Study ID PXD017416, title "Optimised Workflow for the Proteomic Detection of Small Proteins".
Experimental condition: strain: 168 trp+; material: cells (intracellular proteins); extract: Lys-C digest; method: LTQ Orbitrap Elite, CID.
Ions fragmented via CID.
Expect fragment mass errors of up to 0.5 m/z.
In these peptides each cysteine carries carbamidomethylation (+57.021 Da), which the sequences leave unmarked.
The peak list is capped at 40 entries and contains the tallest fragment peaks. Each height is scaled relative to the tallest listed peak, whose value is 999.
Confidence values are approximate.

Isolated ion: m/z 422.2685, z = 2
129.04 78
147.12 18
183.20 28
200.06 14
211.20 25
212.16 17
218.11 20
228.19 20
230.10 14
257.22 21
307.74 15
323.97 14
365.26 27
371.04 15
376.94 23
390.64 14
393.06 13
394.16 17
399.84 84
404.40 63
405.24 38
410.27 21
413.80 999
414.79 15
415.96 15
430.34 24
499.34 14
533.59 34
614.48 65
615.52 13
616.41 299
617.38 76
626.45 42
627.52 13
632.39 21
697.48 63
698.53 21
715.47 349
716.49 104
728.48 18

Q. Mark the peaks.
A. y1 +K = 147.12, y2 +A = 218.11, y4 +LV = 430.34, y6 +GE = 616.41, y7 +V = 715.47, b6 = 626.45, y1-H2O = 129.04, b2-NH3 = 211.20, a3 = 257.22, y6 M+1 = 617.38, b6 M+1 = 627.52, y7 M+1 = 716.49

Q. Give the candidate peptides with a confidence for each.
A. KVGELVAK
Certainty: 0.99
Lower-ranked matches: none